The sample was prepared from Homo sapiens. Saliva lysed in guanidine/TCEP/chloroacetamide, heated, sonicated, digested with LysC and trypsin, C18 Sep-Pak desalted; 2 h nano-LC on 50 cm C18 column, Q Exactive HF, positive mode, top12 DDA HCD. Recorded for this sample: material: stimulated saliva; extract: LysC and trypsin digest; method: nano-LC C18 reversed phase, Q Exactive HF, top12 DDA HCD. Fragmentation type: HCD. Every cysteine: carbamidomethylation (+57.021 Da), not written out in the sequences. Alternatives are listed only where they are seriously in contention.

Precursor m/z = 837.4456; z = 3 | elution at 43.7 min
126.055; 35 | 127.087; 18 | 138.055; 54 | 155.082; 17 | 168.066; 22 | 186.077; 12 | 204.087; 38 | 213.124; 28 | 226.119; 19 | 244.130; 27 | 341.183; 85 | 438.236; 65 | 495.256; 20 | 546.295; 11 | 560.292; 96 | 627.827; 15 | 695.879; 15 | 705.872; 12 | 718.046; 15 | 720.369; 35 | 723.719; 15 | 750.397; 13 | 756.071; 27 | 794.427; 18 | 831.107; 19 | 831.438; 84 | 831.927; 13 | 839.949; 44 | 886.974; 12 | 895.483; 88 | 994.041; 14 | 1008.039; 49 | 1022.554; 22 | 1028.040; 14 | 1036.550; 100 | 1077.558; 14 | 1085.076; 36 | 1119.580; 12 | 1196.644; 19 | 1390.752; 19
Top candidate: RPQGGNQPQRPPPPPGKPQGPPPQ at M+1 [highly likely, 90%]
Monoisotopic mass: 2508.3098 Da; Protein match: Basic salivary proline-rich protein 4 (PRB4, P10163); Observed mass: 2509.315 Da (M+1 peak); Order not shown by the fragments: R1-R10, P14-G16, P18-Q19, P23-Q24
Marked peaks:
126.055; 35 = unknown | 127.087; 18 = internal PG-CO | 138.055; 54 = unknown | 155.082; 17 = internal PG | 168.066; 22 = unknown | 186.077; 12 = unknown | 204.087; 38 = unknown | 213.124; 28 = unknown | 226.119; 19 = y2-H2O | 244.130; 27 = y2 | 341.183; 85 = y3 | 438.236; 65 = y4 | 495.256; 20 = y5 | 546.295; 11 = unknown | 560.292; 96 = b10++ | 627.827; 15 = unknown | 695.879; 15 = y14++ | 705.872; 12 = b13++ | 718.046; 15 = unknown | 720.369; 35 = y7 | 723.719; 15 = unknown | 750.397; 13 = unknown | 756.071; 27 = unknown | 794.427; 18 = unknown | 831.107; 19 = parent-H2O+++ | 831.438; 84 = b16++ | 831.927; 13 = unknown | 839.949; 44 = unknown | 886.974; 12 = b17-NH3++ | 895.483; 88 = b17++ | 994.041; 14 = unknown | 1008.039; 49 = b19++ | 1022.554; 22 = unknown | 1028.040; 14 = b20-NH3++ | 1036.550; 100 = b20++ | 1077.558; 14 = unknown | 1085.076; 36 = b21++ | 1119.580; 12 = b10 | 1196.644; 19 = y12 | 1390.752; 19 = y14